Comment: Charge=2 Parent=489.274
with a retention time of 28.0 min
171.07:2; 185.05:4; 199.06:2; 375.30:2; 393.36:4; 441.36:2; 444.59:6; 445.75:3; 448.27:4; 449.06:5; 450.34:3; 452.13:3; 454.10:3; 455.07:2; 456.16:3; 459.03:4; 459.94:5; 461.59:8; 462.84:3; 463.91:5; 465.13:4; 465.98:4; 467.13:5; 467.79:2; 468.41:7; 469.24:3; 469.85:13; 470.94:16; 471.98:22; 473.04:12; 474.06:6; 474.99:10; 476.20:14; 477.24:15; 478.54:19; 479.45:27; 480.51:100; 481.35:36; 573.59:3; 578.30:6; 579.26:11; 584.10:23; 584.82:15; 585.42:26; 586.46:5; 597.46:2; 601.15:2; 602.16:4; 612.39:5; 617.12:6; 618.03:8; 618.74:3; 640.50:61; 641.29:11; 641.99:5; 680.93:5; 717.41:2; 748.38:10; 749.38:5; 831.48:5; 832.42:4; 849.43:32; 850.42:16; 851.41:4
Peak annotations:
393.36: b3
480.51: precursor-H2O²⁺
585.42: y5
586.46: y5 M+1
717.41: b6
748.38: y6
749.38: y6 M+1
849.43: y7
850.42: y7 M+1
Proposed sequence: KTYPNLNK (high)
Chemical formula: C44H72N12O13; Monoisotopic mass: 976.5342 Da; Share of listed intensity explained: 30%; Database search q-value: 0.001; Taxon: Streptococcus agalactiae; Order not shown by the fragments: P4-L6, N7-K8

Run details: Organisms in this study: Streptococcus agalactiae FSL S3-026 and Streptococcus dysgalactiae subsp. equisimilis SK1249. Enzymatic digestion was performed using trypsin. The fragment scans are low resolution (about ±0.5 m/z).